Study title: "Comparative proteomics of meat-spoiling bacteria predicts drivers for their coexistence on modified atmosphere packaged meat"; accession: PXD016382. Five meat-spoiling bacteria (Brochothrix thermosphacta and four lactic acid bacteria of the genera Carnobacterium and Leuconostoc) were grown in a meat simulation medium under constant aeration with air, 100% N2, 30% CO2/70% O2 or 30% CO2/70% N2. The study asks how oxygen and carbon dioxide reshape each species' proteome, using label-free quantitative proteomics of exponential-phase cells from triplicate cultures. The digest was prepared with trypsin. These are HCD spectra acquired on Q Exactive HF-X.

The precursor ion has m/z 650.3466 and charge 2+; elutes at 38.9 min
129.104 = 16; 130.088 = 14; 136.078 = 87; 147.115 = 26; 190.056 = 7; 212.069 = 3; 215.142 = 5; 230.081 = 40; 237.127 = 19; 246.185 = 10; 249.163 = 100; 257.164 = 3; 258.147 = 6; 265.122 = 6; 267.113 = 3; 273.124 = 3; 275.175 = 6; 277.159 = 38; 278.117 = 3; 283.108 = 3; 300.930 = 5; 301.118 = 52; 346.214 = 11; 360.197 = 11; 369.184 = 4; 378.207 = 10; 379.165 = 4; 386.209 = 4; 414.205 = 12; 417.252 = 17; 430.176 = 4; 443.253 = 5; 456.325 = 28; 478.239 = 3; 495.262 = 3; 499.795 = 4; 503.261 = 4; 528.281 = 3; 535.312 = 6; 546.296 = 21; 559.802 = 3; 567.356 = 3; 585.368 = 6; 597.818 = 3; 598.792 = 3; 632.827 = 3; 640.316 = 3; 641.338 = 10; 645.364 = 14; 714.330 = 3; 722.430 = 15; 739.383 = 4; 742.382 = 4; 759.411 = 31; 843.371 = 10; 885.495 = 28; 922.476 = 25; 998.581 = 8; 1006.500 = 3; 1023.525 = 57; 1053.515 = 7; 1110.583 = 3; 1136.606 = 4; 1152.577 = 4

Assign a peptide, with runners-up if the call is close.
YLTYNVEAAQK - 0.90

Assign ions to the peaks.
{"y1 +K": 147.115, "y2 +Q": 275.175, "y3 +A": 346.214, "y4 +A": 417.252, "y5 +E": 546.296, "y6 +V": 645.364, "y7 +N": 759.411, "y8 +Y": 922.476, "y9 +T": 1023.525, "y10 +L": 1136.606, "b2 +YL": 277.159, "b3 +T": 378.207, "y1-H2O": 129.104, "y1-NH3": 130.088, "y2-H2O": 257.164, "y2-NH3": 258.147, "y5-H2O": 528.281, "y7-NH3": 742.382, "y9-NH3": 1006.500, "y9-H2O^2": 503.261, "y10-H2O^2": 559.802, "b3-H2O": 360.197, "a2": 249.163, "p-H2O^2": 641.338, "int LT": 215.142, "int TY-CO": 237.127, "int TY": 265.122, "int YN": 278.117, "int TYN": 379.165, "int NVEA": 414.205, "int TYNV": 478.239, "imm Y": 136.078}

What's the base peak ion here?
The peak at m/z 249.163 is assigned to a2, which represents the first 2 residues (YL), charge 1+, minus CO.

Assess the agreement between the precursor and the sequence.
m/z (calc) = 650.3326; error = +21.5 ppm.

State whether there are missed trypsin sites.
Zero missed sites.

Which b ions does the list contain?
b2 and b3.